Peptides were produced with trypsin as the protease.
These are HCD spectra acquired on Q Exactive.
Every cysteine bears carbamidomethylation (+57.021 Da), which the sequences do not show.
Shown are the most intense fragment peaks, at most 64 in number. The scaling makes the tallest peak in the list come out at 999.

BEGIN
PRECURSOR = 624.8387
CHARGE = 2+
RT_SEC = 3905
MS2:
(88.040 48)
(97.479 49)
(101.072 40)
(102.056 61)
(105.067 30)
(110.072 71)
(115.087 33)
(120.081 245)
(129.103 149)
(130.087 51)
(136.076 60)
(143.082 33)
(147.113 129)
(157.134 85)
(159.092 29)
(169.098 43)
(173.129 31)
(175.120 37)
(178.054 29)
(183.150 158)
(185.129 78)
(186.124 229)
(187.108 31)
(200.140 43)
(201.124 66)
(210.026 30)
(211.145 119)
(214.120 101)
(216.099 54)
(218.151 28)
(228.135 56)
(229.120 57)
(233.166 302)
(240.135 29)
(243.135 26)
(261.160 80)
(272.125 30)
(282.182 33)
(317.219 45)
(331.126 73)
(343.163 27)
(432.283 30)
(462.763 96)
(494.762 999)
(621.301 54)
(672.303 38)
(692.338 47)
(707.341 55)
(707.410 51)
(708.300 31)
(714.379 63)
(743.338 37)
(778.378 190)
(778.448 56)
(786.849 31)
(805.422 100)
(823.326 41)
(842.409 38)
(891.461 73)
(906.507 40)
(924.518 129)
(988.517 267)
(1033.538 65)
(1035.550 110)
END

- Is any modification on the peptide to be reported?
  Yes, specifically oxidation on M6.

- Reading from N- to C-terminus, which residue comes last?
  Lysine [K].

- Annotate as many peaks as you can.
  {"147.113": "y1 +K", "317.219": "y3 +AV", "707.341": "y6 +M(ox)QD", "778.378": "y7 +A", "891.461": "y8 +L", "988.517": "y9 +P", "494.762": "y9++", "261.160": "b2 +FL", "129.103": "y1-H2O", "130.087": "y1-NH3", "714.379": "y7-CH4SO", "924.518": "y9-CH4SO", "462.763": "y9-CH4SO++", "233.166": "a2", "157.134": "int LA-CO", "183.150": "int LP-CO", "185.129": "int LA", "211.145": "int LP", "282.182": "int PLA", "672.303": "int PLAM(ox)QD", "88.040": "immonium D", "101.072": "immonium Q", "120.081": "immonium F"}

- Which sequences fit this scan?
  FLPLAM(ox)QDAVK (0.98)

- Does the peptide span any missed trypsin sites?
  No site was missed.

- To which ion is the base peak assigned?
  Identity of m/z 494.762: y9++ - the last 9 residues (PLAMQDAVK), charge 2+.

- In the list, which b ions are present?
  b2.

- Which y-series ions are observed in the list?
  y1, y3, y6, y7, y8 and y9.